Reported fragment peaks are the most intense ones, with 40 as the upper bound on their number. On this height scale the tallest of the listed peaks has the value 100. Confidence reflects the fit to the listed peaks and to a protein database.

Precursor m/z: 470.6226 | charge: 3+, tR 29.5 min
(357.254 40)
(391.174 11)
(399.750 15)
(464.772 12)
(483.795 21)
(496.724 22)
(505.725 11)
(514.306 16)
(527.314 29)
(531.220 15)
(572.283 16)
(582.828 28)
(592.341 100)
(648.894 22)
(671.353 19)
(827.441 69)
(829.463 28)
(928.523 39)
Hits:
1. LIK[Formyl]VVSNRDPLK, 0.85
2. [Formyl]-LIKVVSNRDPLK, 0.05
Localization is not certain.
Formula: C63H112N18O18
Theoretical neutral mass: 1408.8402 Da
Precursor error: +4.1 ppm
Backbone bonds with an ion: 6 of 11
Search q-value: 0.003
Neutral mass: 1408.846 Da
Stretches of unproven order: S6-D9, P10-K12
Matched peaks (best match): 357.25 y(3) | 464.77 y(8)^2 | 514.31 y(9)^2 | 527.31 b(9)^2 | 592.34 y(10)^2 | 648.89 y(11)^2 | 829.46 y(7) | 928.52 y(8)

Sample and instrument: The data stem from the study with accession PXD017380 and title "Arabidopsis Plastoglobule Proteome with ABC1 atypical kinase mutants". The sample was prepared from Arabidopsis thaliana. Sample conditions: strain: Col-0; time: 2.5 weeks growth; medium: soil, 16 hour photoperiod. Cleavage enzyme: trypsin. MS/MS acquired on Q Exactive.